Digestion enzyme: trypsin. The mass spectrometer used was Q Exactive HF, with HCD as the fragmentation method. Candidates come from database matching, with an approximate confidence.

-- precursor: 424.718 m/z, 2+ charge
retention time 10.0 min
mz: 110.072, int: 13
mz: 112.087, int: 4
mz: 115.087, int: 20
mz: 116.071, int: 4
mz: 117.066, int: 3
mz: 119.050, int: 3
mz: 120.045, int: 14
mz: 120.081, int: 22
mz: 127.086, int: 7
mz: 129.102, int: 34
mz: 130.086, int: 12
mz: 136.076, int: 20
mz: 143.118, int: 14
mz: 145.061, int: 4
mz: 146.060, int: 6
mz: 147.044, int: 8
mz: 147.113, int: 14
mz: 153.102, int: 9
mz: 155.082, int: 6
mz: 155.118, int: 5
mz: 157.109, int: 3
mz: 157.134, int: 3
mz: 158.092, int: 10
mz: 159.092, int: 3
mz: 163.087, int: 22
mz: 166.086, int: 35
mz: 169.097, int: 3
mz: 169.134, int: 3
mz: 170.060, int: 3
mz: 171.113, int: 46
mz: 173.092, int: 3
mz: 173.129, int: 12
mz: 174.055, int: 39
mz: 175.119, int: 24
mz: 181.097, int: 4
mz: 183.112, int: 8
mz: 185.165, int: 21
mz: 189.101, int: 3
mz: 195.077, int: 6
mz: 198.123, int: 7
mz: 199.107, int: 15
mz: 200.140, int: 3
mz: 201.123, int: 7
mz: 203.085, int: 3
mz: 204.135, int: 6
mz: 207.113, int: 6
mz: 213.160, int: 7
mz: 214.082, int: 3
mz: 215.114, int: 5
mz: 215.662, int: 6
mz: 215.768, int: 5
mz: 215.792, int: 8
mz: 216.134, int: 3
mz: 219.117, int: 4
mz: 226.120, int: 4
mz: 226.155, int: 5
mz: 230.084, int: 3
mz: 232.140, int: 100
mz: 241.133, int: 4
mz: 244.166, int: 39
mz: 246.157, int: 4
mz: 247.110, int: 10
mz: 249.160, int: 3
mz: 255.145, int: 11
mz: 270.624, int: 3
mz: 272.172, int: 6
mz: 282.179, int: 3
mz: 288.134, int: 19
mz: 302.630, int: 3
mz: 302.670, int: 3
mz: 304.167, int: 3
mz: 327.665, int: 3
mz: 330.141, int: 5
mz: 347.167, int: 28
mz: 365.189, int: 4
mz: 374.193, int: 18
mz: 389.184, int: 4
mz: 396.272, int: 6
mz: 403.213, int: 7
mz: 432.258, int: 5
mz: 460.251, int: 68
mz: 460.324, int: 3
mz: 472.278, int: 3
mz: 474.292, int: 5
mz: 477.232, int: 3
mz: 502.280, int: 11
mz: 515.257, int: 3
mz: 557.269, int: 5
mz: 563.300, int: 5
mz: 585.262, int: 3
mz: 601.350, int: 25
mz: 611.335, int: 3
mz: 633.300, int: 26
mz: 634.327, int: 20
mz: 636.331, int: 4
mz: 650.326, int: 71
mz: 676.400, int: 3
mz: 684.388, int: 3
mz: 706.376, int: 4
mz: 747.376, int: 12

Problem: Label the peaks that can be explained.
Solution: imm. R-NH3 112.087, y1-H2O 157.109, y1-NH3 158.092, imm. W 159.092, a2 171.113, y1 175.119, b2-H2O 181.097, b2 199.107, y2-NH3 215.114, y2 232.140, y3-NH3 330.141, y3 347.167, y6-H2O++ 365.189, y6++ 374.193, b3 389.184, y4 460.251, y5-NH3 633.300, y5 650.326, y6 747.376

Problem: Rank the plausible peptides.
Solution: TPW[Trp->Kynurenin]LDGR - 90%

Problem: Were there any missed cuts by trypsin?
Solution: None present.

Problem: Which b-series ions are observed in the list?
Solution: b2 and b3.